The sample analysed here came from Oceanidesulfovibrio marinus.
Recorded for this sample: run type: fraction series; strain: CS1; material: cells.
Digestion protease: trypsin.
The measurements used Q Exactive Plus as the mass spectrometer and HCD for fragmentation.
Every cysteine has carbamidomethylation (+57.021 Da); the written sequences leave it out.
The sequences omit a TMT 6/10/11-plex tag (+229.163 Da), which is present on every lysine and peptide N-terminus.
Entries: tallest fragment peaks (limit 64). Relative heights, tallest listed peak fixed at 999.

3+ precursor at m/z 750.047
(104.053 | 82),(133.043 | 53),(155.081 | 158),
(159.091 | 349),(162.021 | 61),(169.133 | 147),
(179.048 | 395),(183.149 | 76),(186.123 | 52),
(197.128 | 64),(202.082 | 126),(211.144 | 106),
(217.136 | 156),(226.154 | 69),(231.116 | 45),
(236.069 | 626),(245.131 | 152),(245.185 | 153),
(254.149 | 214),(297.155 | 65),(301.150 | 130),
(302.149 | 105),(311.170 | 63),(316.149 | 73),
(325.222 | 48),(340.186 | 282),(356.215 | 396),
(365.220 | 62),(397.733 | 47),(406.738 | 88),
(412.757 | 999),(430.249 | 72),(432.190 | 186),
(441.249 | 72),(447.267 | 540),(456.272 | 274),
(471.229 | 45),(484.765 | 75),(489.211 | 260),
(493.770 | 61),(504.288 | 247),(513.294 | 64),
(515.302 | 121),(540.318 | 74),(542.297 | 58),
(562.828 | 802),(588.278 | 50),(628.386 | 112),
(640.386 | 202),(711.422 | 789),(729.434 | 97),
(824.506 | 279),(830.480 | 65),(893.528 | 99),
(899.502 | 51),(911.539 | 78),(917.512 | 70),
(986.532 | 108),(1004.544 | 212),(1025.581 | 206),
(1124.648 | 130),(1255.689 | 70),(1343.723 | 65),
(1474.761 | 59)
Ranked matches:
#1 LGDLTTSSPLEMWVGPVGC [firm]
Modified residues: only the fixed ones | Cleavages seen: 13 of 18 | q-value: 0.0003 | Protein: inorganic diphosphatase (DQK91_20870, A0A6M4XCM7) | Protein positions: 97-115 | Termini: one end was not made by the enzyme | Order not shown by the fragments: L1-D3, P9-E11, P16-V17
Fragment assignments:
b5-H2O: 711.422
y2: 236.069
y1: 179.048
Imm-W: 159.091
internal PLE: 340.186
y5: 489.211
internal VGP: 254.149
b8: 1004.544
y4: 432.190
b3: 515.302
b4: 628.386
b8-H2O: 986.532
b5: 729.434
Imm-M: 104.053
b7: 917.512
b6: 830.480
b11: 1343.723
internal GPVG: 311.170
b12: 1474.761
Imm-C(cam): 133.043
b7-H2O: 899.502
y6: 588.278
internal PLEM: 471.229